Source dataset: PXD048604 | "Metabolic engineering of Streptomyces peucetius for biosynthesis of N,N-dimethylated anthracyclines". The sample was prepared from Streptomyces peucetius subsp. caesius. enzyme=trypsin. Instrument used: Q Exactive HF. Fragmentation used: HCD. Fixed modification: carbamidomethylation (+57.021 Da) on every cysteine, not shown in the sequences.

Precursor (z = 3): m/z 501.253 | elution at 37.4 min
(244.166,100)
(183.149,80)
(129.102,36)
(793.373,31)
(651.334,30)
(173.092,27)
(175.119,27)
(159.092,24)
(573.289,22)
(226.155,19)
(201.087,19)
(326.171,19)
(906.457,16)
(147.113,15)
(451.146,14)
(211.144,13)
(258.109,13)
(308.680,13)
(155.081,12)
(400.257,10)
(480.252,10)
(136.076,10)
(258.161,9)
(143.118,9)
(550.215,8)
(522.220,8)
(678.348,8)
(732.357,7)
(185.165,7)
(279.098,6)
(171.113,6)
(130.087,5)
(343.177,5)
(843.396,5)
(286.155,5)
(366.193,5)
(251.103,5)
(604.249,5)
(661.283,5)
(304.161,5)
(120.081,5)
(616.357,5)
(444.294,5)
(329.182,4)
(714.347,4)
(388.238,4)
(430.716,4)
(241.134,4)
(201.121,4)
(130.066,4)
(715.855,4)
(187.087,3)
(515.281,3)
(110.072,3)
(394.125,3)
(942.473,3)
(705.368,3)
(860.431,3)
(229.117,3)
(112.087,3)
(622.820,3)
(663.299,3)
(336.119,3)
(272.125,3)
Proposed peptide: AEGVWVEDVEGRR 0.99
Bond coverage: 10 of 12
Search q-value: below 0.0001
Source protein: ornithine aminotransferase (rocD, A0ABY6IER2)
Location: 37-49
Species: Streptomyces peucetius
Precursor neutral mass: 1500.737 Da
Order not shown by the fragments: V9-E10, G11-R12
Matched peaks: y11++ (651.33), a2 (173.09), y1 (175.12), immonium W (159.09), y9++ (573.29), b2 (201.09), b3 (258.11), y5++ (308.68), y8++ (480.25), int(GVW) (343.18), y7-NH3 (843.40), y6++ (366.19), y5 (616.36), y6-NH3 (714.35), y3 (388.24), y7++ (430.72), y12++ (715.86), y8-NH3 (942.47), y7 (860.43), immonium R-NH3 (112.09), y10++ (622.82)